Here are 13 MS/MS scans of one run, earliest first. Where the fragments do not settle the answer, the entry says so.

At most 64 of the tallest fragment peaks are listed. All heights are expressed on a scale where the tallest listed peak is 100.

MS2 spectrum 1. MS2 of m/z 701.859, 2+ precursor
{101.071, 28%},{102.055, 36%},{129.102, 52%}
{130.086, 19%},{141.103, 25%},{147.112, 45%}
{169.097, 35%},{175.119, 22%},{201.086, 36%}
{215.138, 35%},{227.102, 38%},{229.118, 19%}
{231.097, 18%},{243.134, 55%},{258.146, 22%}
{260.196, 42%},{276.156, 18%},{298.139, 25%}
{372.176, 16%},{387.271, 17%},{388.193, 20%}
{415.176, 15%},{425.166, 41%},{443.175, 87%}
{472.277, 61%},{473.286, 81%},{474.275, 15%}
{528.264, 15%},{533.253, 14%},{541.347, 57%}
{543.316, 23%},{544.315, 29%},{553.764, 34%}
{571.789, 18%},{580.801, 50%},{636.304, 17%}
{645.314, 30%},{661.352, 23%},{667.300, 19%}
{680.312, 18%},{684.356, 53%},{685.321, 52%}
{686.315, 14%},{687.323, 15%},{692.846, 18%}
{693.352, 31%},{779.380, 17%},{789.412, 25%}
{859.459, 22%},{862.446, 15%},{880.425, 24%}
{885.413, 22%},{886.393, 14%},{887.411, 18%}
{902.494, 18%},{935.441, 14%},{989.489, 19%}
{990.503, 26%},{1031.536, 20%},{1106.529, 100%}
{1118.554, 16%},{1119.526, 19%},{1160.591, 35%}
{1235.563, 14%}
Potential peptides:
#1 LEEELQKQEEK: firm, 99%
Marked peaks: 101.07: imm(Q); 102.06: imm(E); 129.10: y1-H2O; 130.09: y1-NH3; 147.11: y1; 215.14: a2; 243.13: b2; 258.15: y2-H2O; 276.16: y2; 372.18: b3; 533.25: y4; 571.79: y9-H2O 2+; 636.30: y10-H2O 2+; 645.31: y10 2+; 661.35: y5; 692.85: precursor-H2O 2+; 789.41: y6; 902.49: y7; 1031.54: y8; 1160.59: y9

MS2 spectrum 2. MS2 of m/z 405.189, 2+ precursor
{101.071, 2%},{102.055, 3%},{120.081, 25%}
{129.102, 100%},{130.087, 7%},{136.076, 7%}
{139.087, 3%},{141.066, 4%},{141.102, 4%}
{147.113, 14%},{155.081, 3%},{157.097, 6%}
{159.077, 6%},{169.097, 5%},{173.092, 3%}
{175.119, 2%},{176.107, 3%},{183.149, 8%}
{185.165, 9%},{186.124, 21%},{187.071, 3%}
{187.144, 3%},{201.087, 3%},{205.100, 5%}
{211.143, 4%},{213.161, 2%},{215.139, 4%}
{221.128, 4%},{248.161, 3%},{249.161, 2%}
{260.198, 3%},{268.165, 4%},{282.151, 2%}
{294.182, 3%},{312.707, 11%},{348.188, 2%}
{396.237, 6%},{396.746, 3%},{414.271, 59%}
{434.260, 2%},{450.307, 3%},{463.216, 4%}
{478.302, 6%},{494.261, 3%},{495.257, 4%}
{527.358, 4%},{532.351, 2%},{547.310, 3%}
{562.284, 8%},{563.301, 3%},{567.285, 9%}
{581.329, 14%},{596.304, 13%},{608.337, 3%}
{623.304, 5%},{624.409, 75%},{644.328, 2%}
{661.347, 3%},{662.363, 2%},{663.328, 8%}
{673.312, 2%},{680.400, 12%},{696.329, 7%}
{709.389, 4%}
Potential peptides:
#1 GEEAEFK: good, 90%
Marked peaks: 102.06: imm(E); 120.08: imm(F); 129.10: y1-H2O; 130.09: y1-NH3; 147.11: y1; 159.08: a2; 187.07: b2; 294.18: y2; 494.26: y4; 623.30: y5
Another precursor seems to contribute: FTVDNSK [z=2] - 348.19: y3; 463.22: b4; 562.28: y5; 663.33: y6

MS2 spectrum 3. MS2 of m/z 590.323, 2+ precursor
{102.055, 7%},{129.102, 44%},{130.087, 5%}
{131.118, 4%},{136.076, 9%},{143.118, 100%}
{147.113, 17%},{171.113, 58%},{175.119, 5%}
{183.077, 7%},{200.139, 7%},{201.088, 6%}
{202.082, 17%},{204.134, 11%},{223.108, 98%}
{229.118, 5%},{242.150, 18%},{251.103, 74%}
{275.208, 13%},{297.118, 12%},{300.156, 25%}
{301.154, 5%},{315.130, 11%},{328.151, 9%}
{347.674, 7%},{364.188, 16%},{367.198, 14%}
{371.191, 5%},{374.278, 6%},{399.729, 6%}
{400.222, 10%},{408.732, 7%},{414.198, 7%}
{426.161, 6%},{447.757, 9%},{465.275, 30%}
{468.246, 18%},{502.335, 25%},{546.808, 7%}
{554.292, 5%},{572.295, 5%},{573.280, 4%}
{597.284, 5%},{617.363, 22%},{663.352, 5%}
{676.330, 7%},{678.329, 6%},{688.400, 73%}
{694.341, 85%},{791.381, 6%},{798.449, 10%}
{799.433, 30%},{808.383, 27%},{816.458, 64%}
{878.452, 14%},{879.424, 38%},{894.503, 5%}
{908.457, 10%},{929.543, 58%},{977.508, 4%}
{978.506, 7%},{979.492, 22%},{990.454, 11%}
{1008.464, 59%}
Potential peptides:
#1 SYLQADGAVKK: firm, 99%
Marked peaks: 129.10: y1-H2O; 130.09: y1-NH3; 136.08: imm(Y); 147.11: y1; 223.11: a2; 242.15: internal LQ; 251.10: b2; 275.21: y2; 315.13: internal QAD; 364.19: b3; 374.28: y3; 399.73: y8-H2O 2+; 400.22: y8-NH3 2+; 408.73: y8 2+; 465.28: y9 2+; 502.34: y5; 546.81: y10 2+; 617.36: y6; 688.40: y7; 798.45: y8-H2O; 799.43: y8-NH3; 816.46: y8; 929.54: y9
Another precursor seems to contribute: AVEANPETYGK [z=2] - 171.11: b2; 204.13: y2; 300.16: b3; 367.20: y3; 371.19: b4; 468.25: y4; 597.28: y5; 694.34: y6; 808.38: y7; 879.42: y8; 1008.46: y9

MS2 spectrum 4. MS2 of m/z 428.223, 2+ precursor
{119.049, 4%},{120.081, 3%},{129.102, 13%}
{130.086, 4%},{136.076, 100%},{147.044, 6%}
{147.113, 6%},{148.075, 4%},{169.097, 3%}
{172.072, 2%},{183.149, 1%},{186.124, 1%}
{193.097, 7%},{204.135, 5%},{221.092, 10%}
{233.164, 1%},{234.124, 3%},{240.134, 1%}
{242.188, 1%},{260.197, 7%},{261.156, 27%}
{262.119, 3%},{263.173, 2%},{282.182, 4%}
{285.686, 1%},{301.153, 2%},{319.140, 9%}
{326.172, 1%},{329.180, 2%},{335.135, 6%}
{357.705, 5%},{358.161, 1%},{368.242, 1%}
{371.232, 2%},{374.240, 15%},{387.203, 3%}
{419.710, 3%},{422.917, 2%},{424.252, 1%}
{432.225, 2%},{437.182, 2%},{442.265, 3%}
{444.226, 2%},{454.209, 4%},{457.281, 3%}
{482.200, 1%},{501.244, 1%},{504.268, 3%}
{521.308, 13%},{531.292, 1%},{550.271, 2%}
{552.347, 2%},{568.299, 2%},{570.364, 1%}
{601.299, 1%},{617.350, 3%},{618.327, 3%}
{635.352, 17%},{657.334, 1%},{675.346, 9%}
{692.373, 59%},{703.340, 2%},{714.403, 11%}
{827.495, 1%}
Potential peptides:
#1 YGNFIGGK: firm, 99%
Marked peaks: 120.08: imm(F); 129.10: y1-H2O; 130.09: y1-NH3; 136.08: imm(Y); 147.11: y1; 172.07: internal GN; 186.12: y2-H2O; 193.10: a2; 204.14: y2; 221.09: b2; 234.12: internal NF-CO; 261.16: y3; 262.12: internal NF; 319.14: internal GNF; 335.14: b3; 374.24: y4; 419.71: precursor-NH3 2+; 432.23: internal GNFI; 454.21: a4; 482.20: b4; 521.31: y5; 618.33: y6-NH3; 635.35: y6; 675.35: y7-NH3; 692.37: y7
Another precursor seems to contribute: KAEKLPLDELK [z=3] - 260.20: y2; 329.18: b3; 504.27: y4; 570.36: b5; 617.35: y5; 714.40: y6

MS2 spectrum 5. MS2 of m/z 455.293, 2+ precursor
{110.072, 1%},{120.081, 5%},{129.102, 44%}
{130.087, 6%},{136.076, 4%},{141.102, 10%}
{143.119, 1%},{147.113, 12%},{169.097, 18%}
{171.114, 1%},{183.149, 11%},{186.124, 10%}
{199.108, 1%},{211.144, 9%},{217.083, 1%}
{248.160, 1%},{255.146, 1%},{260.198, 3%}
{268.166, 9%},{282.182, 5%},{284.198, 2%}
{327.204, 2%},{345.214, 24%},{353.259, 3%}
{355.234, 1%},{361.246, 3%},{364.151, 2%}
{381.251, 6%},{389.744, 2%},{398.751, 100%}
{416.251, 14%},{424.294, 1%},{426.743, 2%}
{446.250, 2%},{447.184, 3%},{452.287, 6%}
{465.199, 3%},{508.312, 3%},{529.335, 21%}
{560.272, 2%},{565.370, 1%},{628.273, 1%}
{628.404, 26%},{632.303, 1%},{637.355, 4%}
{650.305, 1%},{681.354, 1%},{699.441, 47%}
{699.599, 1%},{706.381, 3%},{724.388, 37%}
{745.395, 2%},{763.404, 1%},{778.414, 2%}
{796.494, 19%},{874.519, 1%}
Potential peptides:
#1 LPAVLAPTK: firm, 99%
Marked peaks: 129.10: y1-H2O; 130.09: y1-NH3; 141.10: internal PA-CO; 143.12: internal AV-CO; 147.11: y1; 169.10: internal PA; 171.11: internal AV; 183.15: a2; 199.11: internal PT; 211.14: b2; 248.16: y2; 268.17: internal PAV; 282.18: b3; 284.20: internal AVL; 327.20: y3-H2O; 345.21: y3; 355.23: internal AVLA; 381.25: b4; 389.74: y8-H2O 2+; 398.75: y8 2+; 416.25: y4; 452.29: internal PAVLA; 529.34: y5; 565.37: b6; 628.40: y6; 699.44: y7; 796.49: y8

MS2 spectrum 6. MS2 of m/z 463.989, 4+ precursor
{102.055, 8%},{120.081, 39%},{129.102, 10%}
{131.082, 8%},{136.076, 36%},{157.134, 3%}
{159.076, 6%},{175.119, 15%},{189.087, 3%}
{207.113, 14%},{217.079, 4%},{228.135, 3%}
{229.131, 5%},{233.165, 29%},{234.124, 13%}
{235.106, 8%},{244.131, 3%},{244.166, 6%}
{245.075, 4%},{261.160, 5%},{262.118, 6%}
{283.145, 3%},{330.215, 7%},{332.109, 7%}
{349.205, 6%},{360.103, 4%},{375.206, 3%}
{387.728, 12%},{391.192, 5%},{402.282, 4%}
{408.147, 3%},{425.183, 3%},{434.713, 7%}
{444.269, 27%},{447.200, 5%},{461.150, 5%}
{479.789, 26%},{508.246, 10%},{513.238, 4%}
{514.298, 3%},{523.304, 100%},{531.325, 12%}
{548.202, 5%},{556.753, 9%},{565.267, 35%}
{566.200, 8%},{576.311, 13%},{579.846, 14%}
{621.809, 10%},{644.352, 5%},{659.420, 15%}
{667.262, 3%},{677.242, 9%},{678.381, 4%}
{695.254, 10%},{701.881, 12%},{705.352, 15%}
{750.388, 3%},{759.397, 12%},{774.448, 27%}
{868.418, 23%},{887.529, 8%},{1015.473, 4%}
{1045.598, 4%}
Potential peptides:
#1 YATDDEISAIDKEVKR: firm, 99%
Marked peaks: 102.06: imm(E); 131.08: internal SA-CO; 136.08: imm(Y); 159.08: internal SA; 175.12: y1; 207.11: a2; 235.11: b2; 244.13: internal DK; 245.08: internal DE; 330.22: y5 2+; 332.11: internal TDD; 349.21: y9 3+; 360.10: internal DDE; 387.73: y6 2+; 402.28: y3; 444.27: y7 2+; 461.15: internal TDDE; 479.79: y8 2+; 514.30: y4-NH3; 523.30: y9 2+; 531.33: y4; 548.20: b5-H2O; 579.85: y10 2+; 659.42: y5; 667.26: a6; 677.24: b6-H2O; 695.25: b6; 701.88: y12 2+; 750.39: y13-H2O 2+; 759.40: y13 2+; 774.45: y6; 887.53: y7; 1045.60: y9

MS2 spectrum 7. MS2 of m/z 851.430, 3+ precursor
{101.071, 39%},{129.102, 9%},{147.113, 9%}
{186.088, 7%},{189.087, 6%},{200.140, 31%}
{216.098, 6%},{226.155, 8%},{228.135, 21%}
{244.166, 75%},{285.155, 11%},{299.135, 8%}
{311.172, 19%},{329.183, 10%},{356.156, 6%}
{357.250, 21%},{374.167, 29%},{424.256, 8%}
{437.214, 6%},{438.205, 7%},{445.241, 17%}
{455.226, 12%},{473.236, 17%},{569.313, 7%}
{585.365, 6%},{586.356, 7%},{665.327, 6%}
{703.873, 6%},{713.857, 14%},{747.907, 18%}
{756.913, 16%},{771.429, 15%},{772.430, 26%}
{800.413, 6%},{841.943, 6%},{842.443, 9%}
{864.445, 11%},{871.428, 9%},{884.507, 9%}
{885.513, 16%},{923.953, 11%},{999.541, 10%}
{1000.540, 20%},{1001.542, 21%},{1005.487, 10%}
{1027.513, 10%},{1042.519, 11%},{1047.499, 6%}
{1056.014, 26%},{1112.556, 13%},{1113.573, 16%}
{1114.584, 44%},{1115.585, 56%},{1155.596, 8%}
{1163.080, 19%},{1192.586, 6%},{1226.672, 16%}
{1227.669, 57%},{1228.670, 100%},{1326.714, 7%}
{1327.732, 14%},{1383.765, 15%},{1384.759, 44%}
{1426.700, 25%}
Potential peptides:
#1 NLTITYTTAFPHTIESFTETHK: good, 90%
Marked peaks: 129.10: y1-H2O; 147.11: y1; 200.14: a2; 228.14: b2; 311.17: b3-H2O; 329.18: b3; 424.26: b4-H2O; 665.33: y11 2+; 713.86: y12 2+; 923.95: y16 2+; 1005.49: y17 2+; 1047.50: y18-NH3 2+; 1056.01: y18 2+; 1112.56: y19 2+; 1163.08: y20 2+; 1192.59: y10; 1426.70: y12
Another precursor seems to contribute: TSQGVLNDLGEEVLPK [z=2] - 189.09: b2; 244.17: y2; 357.25: y3; 374.17: b4; 473.24: b5; 585.37: y5; 771.43: y7; 884.51: y8; 999.54: y9; 1226.67: y11

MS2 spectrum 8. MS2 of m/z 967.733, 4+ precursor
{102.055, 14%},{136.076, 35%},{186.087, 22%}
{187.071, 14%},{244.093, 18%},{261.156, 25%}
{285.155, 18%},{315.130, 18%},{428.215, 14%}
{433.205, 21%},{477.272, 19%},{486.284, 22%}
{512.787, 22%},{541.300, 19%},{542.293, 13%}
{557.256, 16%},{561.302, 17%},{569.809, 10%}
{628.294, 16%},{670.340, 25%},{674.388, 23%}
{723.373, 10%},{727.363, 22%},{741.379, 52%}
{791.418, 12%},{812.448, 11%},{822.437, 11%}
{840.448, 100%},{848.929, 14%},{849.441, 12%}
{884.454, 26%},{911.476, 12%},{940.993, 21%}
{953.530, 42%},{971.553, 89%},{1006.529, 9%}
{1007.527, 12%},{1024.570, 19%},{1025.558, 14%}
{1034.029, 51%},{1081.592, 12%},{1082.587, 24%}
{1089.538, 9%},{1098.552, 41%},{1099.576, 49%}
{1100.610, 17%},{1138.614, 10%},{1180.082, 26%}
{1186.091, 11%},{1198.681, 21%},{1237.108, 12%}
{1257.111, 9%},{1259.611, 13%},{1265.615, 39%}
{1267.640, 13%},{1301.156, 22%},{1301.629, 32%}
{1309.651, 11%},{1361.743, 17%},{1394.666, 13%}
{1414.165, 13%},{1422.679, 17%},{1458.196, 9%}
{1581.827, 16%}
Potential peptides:
#1 IGIEEGAAVLAGGEAGNYEGELADGYYVQPTVLKGDNK: firm, 99%
Marked peaks: 102.06: imm(E); 136.08: imm(Y); 186.09: internal AGG; 187.07: internal EG; 244.09: internal GGE; 261.16: y2; 315.13: internal AGGE; 433.21: y4; 477.27: y9-H2O 2+; 486.28: y9 2+; 541.30: y10-H2O 2+; 561.30: y5; 670.34: b7; 674.39: y6; 723.37: b8-H2O; 741.38: b8; 791.42: y14 2+; 812.45: a9; 822.44: b9-H2O; 840.45: b9; 848.93: y15 2+; 884.45: y16 2+; 940.99: y17 2+; 953.53: b10; 971.55: y9; 1024.57: b11; 1034.03: y19 2+; 1081.59: b12; 1082.59: y10-NH3; 1089.54: y20-H2O 2+; 1098.55: y20 2+; 1138.61: b13; 1180.08: y21 2+; 1198.68: y11; 1237.11: y22 2+; 1257.11: y23-NH3 2+; 1265.62: y23 2+; 1267.64: b14; 1361.74: y12; 1414.17: y27-NH3 2+; 1422.68: y27 2+; 1458.20: y28 2+; 1581.83: y14

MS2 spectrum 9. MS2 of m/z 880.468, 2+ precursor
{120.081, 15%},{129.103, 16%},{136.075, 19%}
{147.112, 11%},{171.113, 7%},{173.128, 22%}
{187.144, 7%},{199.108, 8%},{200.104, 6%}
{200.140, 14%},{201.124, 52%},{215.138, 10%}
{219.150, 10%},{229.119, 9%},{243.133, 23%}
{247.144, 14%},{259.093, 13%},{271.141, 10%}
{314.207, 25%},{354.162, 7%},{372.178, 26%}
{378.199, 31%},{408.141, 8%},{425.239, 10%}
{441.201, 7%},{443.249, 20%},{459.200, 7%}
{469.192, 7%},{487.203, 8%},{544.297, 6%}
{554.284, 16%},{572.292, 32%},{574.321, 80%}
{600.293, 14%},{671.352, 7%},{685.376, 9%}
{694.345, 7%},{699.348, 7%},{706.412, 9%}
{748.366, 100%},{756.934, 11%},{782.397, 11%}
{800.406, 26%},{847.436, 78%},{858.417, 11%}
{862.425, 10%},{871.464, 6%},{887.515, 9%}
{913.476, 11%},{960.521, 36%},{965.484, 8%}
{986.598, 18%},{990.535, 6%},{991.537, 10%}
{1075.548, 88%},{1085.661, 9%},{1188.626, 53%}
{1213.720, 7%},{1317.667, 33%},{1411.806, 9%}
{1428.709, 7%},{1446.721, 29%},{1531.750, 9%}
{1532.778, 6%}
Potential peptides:
#1 SLIEELDIVC[+71.0371]PVSGSK: good, 90%
Marked peaks: 129.10: y1-H2O; 147.11: y1; 173.13: a2; 201.12: b2; 215.14: internal IE-CO; 229.12: internal LD; 243.13: internal IE; 259.09: internal EE; 314.21: b3; 372.18: internal IEE; 378.20: y4; 425.24: b4-H2O; 443.25: b4; 487.20: internal EELD; 544.30: a5; 554.28: b5-H2O; 572.29: b5; 574.32: y6; 685.38: b6; 748.37: y7; 782.40: b7-H2O; 800.41: b7; 847.44: y8; 871.46: precursor-H2O 2+; 960.52: y9; 1075.55: y10; 1188.63: y11; 1317.67: y12; 1428.71: y13-H2O; 1446.72: y13

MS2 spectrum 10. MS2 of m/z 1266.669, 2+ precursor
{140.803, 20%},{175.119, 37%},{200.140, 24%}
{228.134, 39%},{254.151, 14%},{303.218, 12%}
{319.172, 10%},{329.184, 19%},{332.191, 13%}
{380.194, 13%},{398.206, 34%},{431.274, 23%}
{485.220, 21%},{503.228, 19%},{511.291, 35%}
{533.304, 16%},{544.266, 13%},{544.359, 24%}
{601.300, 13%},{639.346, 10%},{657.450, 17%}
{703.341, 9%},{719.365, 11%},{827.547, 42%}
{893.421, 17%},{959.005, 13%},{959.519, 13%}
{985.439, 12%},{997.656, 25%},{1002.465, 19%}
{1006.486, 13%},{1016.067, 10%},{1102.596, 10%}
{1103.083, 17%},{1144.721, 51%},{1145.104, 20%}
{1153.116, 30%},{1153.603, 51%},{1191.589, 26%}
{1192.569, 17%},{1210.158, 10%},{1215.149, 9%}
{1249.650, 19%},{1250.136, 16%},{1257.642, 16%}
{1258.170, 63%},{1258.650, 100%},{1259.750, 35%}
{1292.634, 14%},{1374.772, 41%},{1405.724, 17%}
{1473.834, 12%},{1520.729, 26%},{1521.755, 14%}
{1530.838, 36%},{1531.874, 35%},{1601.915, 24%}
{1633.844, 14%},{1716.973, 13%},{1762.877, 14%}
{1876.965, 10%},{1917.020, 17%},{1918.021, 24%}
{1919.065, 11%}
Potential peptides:
#1 NITC[+71.0371]ISNNAGVDDFGLGLLLQKR: good, 90%
Marked peaks: 175.12: y1; 200.14: a2; 228.13: b2; 303.22: y2; 329.18: b3; 431.27: y3; 485.22: b4-H2O; 503.23: b4; 544.36: y4; 657.45: y5; 703.34: b6; 827.55: y7; 959.01: y18 2+; 985.44: b9-NH3; 997.66: y9; 1002.47: b9; 1102.60: y20 2+; 1144.72: y10; 1153.12: y21 2+; 1257.64: precursor-H2O 2+; 1258.17: precursor-NH3 2+; 1259.75: y11; 1374.77: y12; 1473.83: y13; 1530.84: y14; 1601.92: y15; 1917.02: y18; 1918.02: y18 iso1

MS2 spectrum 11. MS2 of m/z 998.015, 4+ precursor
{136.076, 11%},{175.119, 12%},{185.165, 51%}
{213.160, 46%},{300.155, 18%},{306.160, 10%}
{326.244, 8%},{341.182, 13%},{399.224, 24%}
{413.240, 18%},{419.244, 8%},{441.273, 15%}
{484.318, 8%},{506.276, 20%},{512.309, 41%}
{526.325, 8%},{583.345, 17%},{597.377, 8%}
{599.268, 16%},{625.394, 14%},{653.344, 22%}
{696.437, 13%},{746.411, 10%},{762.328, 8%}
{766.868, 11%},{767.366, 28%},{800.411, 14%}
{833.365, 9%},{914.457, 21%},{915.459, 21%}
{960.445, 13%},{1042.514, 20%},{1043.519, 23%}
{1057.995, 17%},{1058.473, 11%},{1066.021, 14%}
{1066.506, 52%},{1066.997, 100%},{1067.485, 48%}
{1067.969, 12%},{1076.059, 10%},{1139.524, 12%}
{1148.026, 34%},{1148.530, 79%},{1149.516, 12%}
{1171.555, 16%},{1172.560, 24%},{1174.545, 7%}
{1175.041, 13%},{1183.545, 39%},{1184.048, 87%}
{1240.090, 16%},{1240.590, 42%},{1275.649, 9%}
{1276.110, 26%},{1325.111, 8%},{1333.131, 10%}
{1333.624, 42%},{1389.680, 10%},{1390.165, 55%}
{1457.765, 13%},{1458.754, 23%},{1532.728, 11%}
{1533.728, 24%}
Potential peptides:
#1 ATVSGTILEIPVEEGDQVIESNNFNDGTTIASIADLKK: tentative, 60%
#2 none of these: tentative, 40%
Marked peaks: 341.18: b4-H2O; 1076.06: y20 2+; 1275.65: y24 2+
Another precursor seems to contribute: VILDAIAYPDKEEPTYEQNFFSLMR [z=3] - 175.12: y1; 213.16: b2; 306.16: y2; 326.24: b3; 419.24: y3; 441.27: b4; 506.28: y4; 512.31: b5; 625.39: b6; 653.34: y5; 800.41: y6; 914.46: y7; 1042.51: y8; 1171.56: y9; 1532.73: y12

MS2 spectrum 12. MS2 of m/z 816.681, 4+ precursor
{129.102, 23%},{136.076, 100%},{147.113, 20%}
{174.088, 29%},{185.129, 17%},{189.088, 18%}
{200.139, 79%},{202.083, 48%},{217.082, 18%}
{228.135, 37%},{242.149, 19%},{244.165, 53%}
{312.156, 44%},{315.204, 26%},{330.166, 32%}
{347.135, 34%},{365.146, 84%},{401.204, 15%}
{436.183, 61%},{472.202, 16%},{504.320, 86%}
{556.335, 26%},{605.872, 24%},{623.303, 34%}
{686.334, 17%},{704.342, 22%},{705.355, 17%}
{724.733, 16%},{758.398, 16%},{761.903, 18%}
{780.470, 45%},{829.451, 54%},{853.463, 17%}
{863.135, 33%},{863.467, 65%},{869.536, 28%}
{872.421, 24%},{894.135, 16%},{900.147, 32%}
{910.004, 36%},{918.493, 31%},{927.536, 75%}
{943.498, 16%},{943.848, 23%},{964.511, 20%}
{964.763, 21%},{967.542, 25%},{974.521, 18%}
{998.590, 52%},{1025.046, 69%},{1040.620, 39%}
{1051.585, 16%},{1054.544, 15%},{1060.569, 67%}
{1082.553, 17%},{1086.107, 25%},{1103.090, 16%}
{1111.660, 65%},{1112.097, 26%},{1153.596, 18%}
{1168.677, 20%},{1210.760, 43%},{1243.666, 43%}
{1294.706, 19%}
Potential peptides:
#1 NSYALQTPMSPHAAAEIDGVVIEVDKIVAPK: good, 90%
Marked peaks: 129.10: y1-H2O; 136.08: imm(Y); 147.11: y1; 174.09: a2; 202.08: b2; 244.17: y2; 315.20: y3; 347.14: b3-H2O; 365.15: b3; 436.18: b4; 556.34: y10 2+; 605.87: y11 2+; 829.45: y24 3+; 863.14: y25 3+; 863.47: y25 3+ iso1; 869.54: y8; 943.50: y27 3+; 998.59: y9; 1086.11: y21 2+; 1111.66: y10; 1210.76: y11; 1243.67: y24 2+
Another precursor seems to contribute: DTLATELNVLADFKPVVPESYK [z=3] - 217.08: b2; 330.17: b3; 401.20: b4; 623.30: y5; 918.49: y8

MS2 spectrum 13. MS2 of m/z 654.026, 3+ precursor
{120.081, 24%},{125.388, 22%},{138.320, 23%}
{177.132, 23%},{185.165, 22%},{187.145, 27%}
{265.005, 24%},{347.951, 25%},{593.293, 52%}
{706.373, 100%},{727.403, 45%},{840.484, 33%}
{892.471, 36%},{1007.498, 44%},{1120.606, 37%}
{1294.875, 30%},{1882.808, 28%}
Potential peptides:
#1 TLDQGLVLLDSVINSASSK: good, 90%
Marked peaks: 187.15: a2; 593.29: y6; 706.37: y7; 727.40: b7; 840.48: b8; 892.47: y9; 1007.50: y10; 1120.61: y11

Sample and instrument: Species in the dataset: Cellulophaga lytica and Pseudosulfitobacter pseudonitzschiae. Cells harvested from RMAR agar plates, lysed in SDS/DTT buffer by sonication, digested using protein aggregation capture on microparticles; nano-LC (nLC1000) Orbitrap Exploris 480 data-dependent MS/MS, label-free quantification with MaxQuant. Recorded for this sample: material: cells from agar colonies; medium: RMAR agar (1.2% agar). The protease used was trypsin. Setup: Orbitrap Exploris 480, HCD.